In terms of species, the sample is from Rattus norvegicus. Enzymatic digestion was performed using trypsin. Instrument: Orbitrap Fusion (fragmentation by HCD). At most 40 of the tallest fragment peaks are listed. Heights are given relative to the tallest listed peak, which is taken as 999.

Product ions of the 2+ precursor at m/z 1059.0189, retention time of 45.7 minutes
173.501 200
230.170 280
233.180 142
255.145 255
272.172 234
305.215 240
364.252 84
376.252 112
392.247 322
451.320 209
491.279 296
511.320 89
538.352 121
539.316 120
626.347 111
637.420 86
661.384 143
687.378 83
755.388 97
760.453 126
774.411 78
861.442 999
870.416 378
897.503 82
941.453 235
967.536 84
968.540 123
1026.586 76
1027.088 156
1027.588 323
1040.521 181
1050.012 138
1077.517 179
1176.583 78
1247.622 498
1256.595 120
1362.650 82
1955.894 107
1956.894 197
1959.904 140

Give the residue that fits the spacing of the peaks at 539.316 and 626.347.
The two peaks differ by 87.031; this matches serine (S), residue mass 87.032.

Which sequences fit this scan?
1. [TMTpro]-SFSEDAVTDSSGSGTLPR: 99%

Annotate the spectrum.
272.172: y_2 +PR
687.378: y_7
774.411: y_8 +S
861.442: y_9 +S
1077.517: y_11 +TD
1176.583: y_12 +V
1247.622: y_13 +A
1362.650: y_14 +D
392.247: b_1 +[TMTpro]-S
539.316: b_2 +F
626.347: b_3 +S
755.388: b_4 +E
870.416: b_5 +D
941.453: b_6 +A
1040.521: b_7 +V
1256.595: b_9 +TD
255.145: y_2-NH3
364.252: a_1
511.320: a_2
1050.012: precursor-H2O++
305.215: tag ion